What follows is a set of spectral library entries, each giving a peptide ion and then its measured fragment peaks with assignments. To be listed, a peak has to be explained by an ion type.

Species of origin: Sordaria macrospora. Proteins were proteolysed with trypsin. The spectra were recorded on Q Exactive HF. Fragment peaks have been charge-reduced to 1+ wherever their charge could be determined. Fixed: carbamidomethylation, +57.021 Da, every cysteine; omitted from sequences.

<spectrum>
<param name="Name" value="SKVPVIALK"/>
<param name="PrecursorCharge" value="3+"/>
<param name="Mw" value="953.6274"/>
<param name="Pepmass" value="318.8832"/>
<mz>70.066 72.082 84.082 86.097 129.103 130.087 147.113 157.134 169.133 185.129 197.128 216.135 260.198 297.194 315.203 325.222 331.235 384.259 395.228 412.257 444.318 483.327 493.314 511.325</mz>
<intensity>31 37 26 100 36 30 68 15 4 14 5 13 19 12 24 3 28 4 3 24 21 3 2 16</intensity>
<ion>"imm(P)" "imm(V)" "imm(K-NH3)" "imm(L/I)" "y1-H2O+" "y1-NH3+" "y1+" "IA-CO internal" "VP-CO internal" "IA internal" "VP internal" "b2+" "y2+" "b3-H2O+" "b3+" "KVP internal" "y3+" "a4+" "b4-NH3+" "b4+" "y4+" "a5+" "b5-H2O+" "b5+"</ion>
</spectrum>
How sure: very high, 99%